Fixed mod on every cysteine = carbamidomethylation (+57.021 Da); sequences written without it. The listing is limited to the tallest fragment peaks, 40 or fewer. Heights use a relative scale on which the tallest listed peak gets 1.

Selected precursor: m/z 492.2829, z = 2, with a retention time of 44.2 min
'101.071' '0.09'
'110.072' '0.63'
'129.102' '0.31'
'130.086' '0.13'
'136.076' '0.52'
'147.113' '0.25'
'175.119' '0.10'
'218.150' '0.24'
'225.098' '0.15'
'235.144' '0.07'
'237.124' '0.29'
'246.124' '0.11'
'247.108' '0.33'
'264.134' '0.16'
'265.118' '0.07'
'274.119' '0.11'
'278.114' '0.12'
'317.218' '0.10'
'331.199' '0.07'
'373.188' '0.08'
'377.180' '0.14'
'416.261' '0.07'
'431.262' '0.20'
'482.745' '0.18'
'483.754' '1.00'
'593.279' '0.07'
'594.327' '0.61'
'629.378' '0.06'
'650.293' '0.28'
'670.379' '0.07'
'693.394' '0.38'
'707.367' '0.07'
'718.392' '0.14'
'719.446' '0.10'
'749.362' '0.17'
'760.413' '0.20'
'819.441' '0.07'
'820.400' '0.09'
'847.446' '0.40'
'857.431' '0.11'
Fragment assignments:
m/z 147.11: y1
m/z 331.20: y3
m/z 719.45: y6
m/z 265.12: b2
m/z 129.10: y1-H2O
m/z 130.09: y1-NH3
m/z 247.11: b2-H2O
m/z 819.44: b7-H2O
m/z 237.12: a2
m/z 136.08: Y immonium
Assignment: TYFLKPSK [strong]
Modifications: none
Molecular formula: C48H74N10O12
Calculated monoisotopic mass: 982.5488 Da
Mass error: +2.5 ppm
Explained intensity: 26%
Backbone bonds with an ion: 3 of 7
Protein match: Protein NipSnap homolog 3B (Nipsnap3b, Q9CQE1)
Residues: 41-48
Protein's organism: Mus musculus
Neutral mass: 982.551 Da
Residues the ladder does not order: T1-Y2, F3-K5, P6-S7
Another precursor seems to contribute: QYVYNVAK/2 at m/z 492.76, with y2 218.15, y3 317.22, y4 431.26, y5 594.33, y6 693.39

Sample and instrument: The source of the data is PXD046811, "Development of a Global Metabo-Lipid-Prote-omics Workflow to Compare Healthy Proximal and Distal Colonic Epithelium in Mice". Species: Mus musculus. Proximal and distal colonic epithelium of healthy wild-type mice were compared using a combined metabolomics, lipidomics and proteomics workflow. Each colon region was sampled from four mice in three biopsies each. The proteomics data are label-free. The sample: genotype: wild type; health: healthy. Digestion: trypsin. Precursors were fragmented using HCD; instrument: Q Exactive HF-X.